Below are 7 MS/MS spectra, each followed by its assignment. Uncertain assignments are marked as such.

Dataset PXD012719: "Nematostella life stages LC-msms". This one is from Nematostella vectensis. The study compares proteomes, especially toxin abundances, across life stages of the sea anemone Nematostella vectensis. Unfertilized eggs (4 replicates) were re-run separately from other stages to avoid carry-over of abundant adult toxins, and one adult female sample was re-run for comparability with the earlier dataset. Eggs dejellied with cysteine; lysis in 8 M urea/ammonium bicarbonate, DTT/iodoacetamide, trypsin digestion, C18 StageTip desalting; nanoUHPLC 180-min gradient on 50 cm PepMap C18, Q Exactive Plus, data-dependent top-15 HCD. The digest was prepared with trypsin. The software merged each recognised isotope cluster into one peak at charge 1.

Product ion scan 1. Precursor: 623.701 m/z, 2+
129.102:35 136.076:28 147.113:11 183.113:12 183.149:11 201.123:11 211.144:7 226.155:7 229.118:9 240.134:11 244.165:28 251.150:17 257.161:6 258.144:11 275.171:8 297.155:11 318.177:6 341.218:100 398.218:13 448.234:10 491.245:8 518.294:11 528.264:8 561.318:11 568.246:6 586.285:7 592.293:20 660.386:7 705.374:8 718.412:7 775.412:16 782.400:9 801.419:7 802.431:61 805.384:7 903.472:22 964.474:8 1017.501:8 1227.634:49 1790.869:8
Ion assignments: none made
Best hit: not identified

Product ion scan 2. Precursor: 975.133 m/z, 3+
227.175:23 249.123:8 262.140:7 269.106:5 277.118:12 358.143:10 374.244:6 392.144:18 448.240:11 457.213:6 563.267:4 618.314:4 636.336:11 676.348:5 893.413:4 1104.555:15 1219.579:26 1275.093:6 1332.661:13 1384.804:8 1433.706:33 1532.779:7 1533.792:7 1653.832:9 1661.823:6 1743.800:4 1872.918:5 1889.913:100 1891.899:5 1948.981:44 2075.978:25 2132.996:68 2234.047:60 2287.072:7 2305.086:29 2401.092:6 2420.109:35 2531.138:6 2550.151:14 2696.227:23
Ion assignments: none made
Best hit: unassigned

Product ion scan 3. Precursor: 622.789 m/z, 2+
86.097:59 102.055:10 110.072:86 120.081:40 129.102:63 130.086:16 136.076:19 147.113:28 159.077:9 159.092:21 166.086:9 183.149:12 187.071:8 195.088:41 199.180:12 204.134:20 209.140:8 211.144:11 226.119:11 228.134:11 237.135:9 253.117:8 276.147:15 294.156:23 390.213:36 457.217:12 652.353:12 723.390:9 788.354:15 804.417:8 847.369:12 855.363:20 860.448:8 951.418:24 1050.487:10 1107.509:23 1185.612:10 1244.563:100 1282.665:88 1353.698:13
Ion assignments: none made
Best hit: no peptide assigned

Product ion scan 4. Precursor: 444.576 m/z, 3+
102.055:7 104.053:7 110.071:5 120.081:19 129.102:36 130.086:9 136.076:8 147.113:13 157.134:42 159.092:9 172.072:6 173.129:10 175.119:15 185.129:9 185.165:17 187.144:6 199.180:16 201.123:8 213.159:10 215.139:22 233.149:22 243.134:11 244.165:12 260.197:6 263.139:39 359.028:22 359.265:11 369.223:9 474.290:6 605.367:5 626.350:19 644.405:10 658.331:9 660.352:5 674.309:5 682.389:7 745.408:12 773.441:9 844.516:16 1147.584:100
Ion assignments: none made
Best hit: no confident match

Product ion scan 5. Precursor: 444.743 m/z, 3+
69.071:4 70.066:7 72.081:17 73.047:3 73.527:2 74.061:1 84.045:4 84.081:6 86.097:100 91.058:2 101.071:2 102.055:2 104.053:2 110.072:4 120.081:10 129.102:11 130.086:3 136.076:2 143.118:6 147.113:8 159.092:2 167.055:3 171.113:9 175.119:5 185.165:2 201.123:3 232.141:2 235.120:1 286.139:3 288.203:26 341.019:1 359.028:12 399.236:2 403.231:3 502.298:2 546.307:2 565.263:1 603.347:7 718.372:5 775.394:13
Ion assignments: none made
Best hit: unassigned

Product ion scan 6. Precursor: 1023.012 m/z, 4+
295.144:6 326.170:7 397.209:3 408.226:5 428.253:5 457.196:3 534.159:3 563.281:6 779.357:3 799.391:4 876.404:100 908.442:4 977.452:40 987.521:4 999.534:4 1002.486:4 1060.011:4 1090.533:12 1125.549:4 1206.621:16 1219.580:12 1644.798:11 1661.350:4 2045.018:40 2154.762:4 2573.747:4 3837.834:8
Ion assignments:
y8: 876.40
prec^2: 2045.02
y9: 977.45
b10: 1206.62
y11: 1219.58
y10: 1090.53
b14-H2O: 1644.80
b35-H2O: 3837.83
int PVE: 326.17
b2: 295.14
y5: 563.28
b3: 408.23
y17^2: 908.44
int PETE: 457.20
int PVEA: 397.21
y7: 779.36
Best hit: FFIVDKPVEMPETELVNEGVTPVEAVEITPSESQNSK
Confidence in the match: good, 90%
Chemical formula: C181H286N42O63S | Source protein: MICOS complex subunit (NEMVEDRAFT_v1g210155, A7SCI9) | Stretches of unproven order: V4-M10, P11-V20, T21-V26, S31-E32, S33-K37

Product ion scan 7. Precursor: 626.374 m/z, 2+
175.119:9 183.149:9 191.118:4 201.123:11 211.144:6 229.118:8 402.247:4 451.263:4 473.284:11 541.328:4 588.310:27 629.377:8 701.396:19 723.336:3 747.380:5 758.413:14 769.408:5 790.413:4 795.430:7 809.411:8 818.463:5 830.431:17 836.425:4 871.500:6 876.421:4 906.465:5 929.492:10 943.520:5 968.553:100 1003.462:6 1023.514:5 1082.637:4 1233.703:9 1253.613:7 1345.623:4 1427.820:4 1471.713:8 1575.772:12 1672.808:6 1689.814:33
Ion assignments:
y8: 968.55
y6: 758.41
y1: 175.12
y5: 629.38
y7: 871.50
y3: 402.25
y9^2: 541.33
Best hit: GIIPLENLQVR
Confidence in the match: firm, 98%
Chemical formula: C56H98N16O16 | Stretches of unproven order: G1-I2, N7-L8, Q9-V10